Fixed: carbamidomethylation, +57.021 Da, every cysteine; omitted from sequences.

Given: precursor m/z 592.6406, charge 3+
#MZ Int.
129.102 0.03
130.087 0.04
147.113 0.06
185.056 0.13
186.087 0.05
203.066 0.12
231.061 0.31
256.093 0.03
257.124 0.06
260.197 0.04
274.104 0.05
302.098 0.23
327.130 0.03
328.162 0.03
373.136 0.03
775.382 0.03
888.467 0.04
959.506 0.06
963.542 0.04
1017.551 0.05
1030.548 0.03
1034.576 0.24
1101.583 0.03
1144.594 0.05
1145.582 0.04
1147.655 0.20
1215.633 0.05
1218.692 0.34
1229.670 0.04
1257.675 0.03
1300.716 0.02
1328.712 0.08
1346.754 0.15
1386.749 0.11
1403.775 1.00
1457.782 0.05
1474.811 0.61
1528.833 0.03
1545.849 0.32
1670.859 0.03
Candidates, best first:
  DDAAGQAIANRFTANIK: 0.99
Modified residues: none
Matched intensity: 85%
Backbone bonds with an ion: 10 of 16
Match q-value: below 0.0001
Order taken from the database: N10-N15
Ion assignments: 147.113 (y1 +K), 260.197 (y2 +I), 963.542 (y8), 1034.576 (y9 +A), 1147.655 (y10 +I), 1218.692 (y11 +A), 1346.754 (y12 +Q), 1403.775 (y13 +G), 1474.811 (y14 +A), 1545.849 (y15 +A), 231.061 (b2 +DD), 302.098 (b3 +A), 373.136 (b4 +A), 129.102 (y1-H2O), 130.087 (y1-NH3), 1017.551 (y9-NH3), 1386.749 (y13-NH3), 1457.782 (y14-NH3), 1528.833 (y15-NH3), 203.066 (a2), 274.104 (a3), 186.087 (int. GQ), 257.124 (int. AGQ), 328.162 (int. AAGQ)

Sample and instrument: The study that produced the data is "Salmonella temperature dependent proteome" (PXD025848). organism=Salmonella enterica subsp. enterica serovar Typhimurium str. 14028S. The study examines how Salmonella Typhimurium adapts its proteome to growth outside the host, combining nutrient-rich (LB) or minimal (PCN) medium with growth temperatures from 8 °C to 37 °C. Whole-cell lysates of wild-type cultures at late-log phase were analysed by label-free quantification, with three biological replicates per condition. Each lower temperature was compared with 37 °C in the same medium. Sample details: strain: 14028s (NCTC 12023); genotype: wild type; material: whole cell lysate; treatment: growth temperature 20 °C; medium: LB medium. The protease here was trypsin. Analysis was carried out on Q Exactive.